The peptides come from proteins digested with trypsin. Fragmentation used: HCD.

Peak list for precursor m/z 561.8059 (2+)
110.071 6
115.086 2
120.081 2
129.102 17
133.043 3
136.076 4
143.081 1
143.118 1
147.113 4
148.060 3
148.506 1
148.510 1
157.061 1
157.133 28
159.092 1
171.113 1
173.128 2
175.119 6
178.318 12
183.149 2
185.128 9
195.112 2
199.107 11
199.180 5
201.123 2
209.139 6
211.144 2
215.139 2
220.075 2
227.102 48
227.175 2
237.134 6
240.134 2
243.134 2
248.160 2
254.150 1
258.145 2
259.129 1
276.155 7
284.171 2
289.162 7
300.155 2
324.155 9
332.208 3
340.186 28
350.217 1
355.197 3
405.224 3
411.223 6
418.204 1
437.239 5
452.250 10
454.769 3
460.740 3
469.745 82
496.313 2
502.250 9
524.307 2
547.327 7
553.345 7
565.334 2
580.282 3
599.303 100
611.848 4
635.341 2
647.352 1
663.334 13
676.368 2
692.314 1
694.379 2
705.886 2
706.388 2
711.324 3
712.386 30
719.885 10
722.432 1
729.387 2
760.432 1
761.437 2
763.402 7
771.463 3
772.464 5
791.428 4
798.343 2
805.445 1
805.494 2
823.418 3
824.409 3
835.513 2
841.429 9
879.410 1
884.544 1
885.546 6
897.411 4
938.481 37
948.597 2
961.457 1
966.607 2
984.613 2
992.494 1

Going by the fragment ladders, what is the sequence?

Precursor at m/z 561.8059 and 2+, hence neutral mass 1121.597 Da.

y series | from C-terminus | start H2O + H+ (19.018):
y1 148.060: +129.042 = E
y2 276.155: +128.095 = K
y4 502.250: +226.095 = a gap, perhaps E + P
y5 599.303: +97.053 = P
y6 712.386: +113.083 = L/I
y7 841.429: +129.043 = E
y8 938.481: +97.052 = P
Step from the last y ion to MH+: 184.12 = a gap, perhaps A + L/I

Start at 1.007 (a proton) and follow the b series from the N-terminus:
b2 185.128: +184.121 = a gap, perhaps A + L/I
b4 411.223: +226.095 = a gap, perhaps E + P
b5 524.307: +113.084 = L/I

Result: <gap 184.121>PELP<gap 226.095>KE, incomplete where a mass is shown. L = Leu or Ile.

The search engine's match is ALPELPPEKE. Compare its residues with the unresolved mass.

The gap of 184.121 is AL, calculated 184.121.
The gap of 226.095 is PE, calculated 226.095.
Its calculated mass is 1121.597 Da, and the precursor gives 1121.597.

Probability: 99%
Explained peaks:
148.060 → y1
276.155 → y2
502.250 → y4
599.303 → y5
300.155 → y5^2
712.386 → y6
841.429 → y7
938.481 → y8
469.745 → y8^2
185.128 → b2
411.223 → b4
524.307 → b5
258.145 → y2-H2O
259.129 → y2-NH3
694.379 → y6-H2O
823.418 → y7-H2O
824.409 → y7-NH3
460.740 → y8-H2O^2
157.133 → a2
496.313 → a5
183.149 → internal LP-CO
195.112 → internal PP
199.107 → internal PE-CO
211.144 → internal LP
215.139 → internal EL-CO
227.102 → internal PE
243.134 → internal EL
324.155 → internal PPE
340.186 → internal LPE
355.197 → internal PEK
437.239 → internal PELP
452.250 → internal PPEK
663.334 → internal PELPPE